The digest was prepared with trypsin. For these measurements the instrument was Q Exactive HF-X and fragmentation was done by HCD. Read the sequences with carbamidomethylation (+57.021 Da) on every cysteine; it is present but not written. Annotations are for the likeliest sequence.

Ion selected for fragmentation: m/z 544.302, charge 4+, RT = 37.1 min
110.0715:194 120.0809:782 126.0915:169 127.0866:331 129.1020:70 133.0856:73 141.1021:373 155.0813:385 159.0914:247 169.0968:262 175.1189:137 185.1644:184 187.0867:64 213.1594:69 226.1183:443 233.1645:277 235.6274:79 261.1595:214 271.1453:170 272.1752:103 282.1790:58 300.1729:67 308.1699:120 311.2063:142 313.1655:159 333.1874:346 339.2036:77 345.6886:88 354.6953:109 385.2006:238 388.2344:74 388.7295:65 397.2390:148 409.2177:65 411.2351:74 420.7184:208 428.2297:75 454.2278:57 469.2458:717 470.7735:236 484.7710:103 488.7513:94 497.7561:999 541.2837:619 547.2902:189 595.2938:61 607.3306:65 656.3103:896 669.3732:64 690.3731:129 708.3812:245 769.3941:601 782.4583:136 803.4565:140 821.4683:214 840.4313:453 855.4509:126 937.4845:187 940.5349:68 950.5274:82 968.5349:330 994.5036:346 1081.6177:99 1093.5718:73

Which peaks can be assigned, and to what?
| m/z | ion |
|---|---|
| 175.1189 | y1 |
| 333.1874 | y3 |
| 235.6274 | y4(2+) |
| 541.2837 | y5 |
| 271.1453 | y5(2+) |
| 656.3103 | y6 |
| 769.3941 | y7 |
| 385.2006 | y7(2+) |
| 840.4313 | y8 |
| 420.7184 | y8(2+) |
| 937.4845 | y9 |
| 469.2458 | y9(2+) |
| 313.1655 | y9(3+) |
| 994.5036 | y10 |
| 497.7561 | y10(2+) |
| 1093.5718 | y11 |
| 547.2902 | y11(2+) |
| 300.1729 | b2 |
| 607.3306 | b4 |
| 708.3812 | b5 |
| 354.6953 | b5(2+) |
| 821.4683 | b6 |
| 411.2351 | b6(2+) |
| 968.5349 | b7 |
| 484.7710 | b7(2+) |
| 1081.6177 | b8 |
| 488.7513 | y10-H2O(2+) |
| 690.3731 | b5-H2O |
| 345.6886 | b5-H2O(2+) |
| 803.4565 | b6-H2O |
| 950.5274 | b7-H2O |
| 272.1752 | a2 |
| 940.5349 | a7 |
| 127.0866 | internal-GP-CO |
| 141.1021 | internal-PA-CO |
| 155.0813 | internal-GP |
| 169.0968 | internal-PA |
| 185.1644 | internal-LV-CO |
| 213.1594 | internal-LV |
| 226.1183 | internal-GPA |
| 233.1645 | internal-LF-CO |
| 261.1595 | internal-LF |
| 282.1790 | internal-PAL |
| 308.1699 | internal-K[+42.0106]H |
| 339.2036 | internal-GPAL |
| 409.2177 | internal-K[+42.0106]HT |
| 595.2938 | internal-WK[+42.0106]HT |
| 110.0715 | immonium H |
| 120.0809 | immonium F |
| 126.0915 | immonium K(ac)-NH3 |
| 159.0914 | immonium W |

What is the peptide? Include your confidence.
1. LWK[+42.0106]HTLFLVGPALDAHGTR	firm